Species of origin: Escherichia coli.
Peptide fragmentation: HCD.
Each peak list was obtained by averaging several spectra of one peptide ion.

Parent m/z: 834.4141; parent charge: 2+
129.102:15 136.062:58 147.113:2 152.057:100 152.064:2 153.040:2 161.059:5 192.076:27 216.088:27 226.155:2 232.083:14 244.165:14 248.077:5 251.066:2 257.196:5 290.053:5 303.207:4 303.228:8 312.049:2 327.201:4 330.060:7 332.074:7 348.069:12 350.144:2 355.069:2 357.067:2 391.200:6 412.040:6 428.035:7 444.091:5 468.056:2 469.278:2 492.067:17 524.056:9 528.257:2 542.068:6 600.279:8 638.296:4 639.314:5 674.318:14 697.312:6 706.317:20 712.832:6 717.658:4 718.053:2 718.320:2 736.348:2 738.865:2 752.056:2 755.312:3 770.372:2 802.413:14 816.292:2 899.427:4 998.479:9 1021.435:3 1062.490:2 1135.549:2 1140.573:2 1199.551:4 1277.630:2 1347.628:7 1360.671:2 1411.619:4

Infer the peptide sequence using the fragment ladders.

The neutral mass calculated from the precursor m/z 834.4141 and charge 2+ is 1666.814 Da.

y series | from C-terminus | start H2O + H+ (19.018):
y1 147.113: +128.095 = K
y2 244.165: +97.052 = P
y3 391.200: +147.035 = M(+15.99)
y4 528.257: +137.057 = H
y? 899.427: +371.170 = a gap, not read here
y? 1062.490: +163.063 = Y
y? 1199.551: +137.061 = H
y? 1411.619: +212.068 = a gap, perhaps D + P
From the end of the y ladder to the whole peptide (MH+): 256.20 = possibly K + K

b ions in order from the N-terminus, measured from a proton (1.007):
b2 257.196: +256.189 = possibly K + K
b4 469.278: +212.082 = a gap, perhaps D + P
b? 1140.573: +671.295 = a gap, not read here
b? 1277.630: +137.057 = H
Last b ion to MH+ minus water: 372.18 = a gap, not read here

What the steps support is [256.189 Da][212.082 Da]HY[371.170 Da]HM[Oxidation]PK; they leave the rest open.

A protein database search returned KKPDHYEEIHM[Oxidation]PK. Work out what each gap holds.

The gap of 256.189 is KK, calculated 256.190.
The gap of 212.082 is PD, calculated 212.080.
The gap of 371.170 is EEI, calculated 371.169.
Its calculated mass is 1666.814 Da, and the precursor gives 1666.814.

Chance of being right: 99%
Annotated peaks:
  129.102 y1-H2O
  147.113 y1
  226.155 y2-H2O
  244.165 y2
  257.196 b2
  327.201 y3-CH4SO
  391.200 y3
  469.278 b4
  528.257 y4
  600.279 y9(2+)
  639.314 b10(2+)
  674.318 y11-CH4SO(2+)
  697.312 y11-H2O(2+)
  706.317 y11(2+)
  712.832 b11(2+)
  802.413 prec-CH4SO(2+)
  899.427 y7
  998.479 y8-CH4SO
  1062.490 y8
  1135.549 y9-CH4SO
  1140.573 b9
  1199.551 y9
  1277.630 b10
  1347.628 y11-CH4SO
  1360.671 b11-CH4SO
  1411.619 y11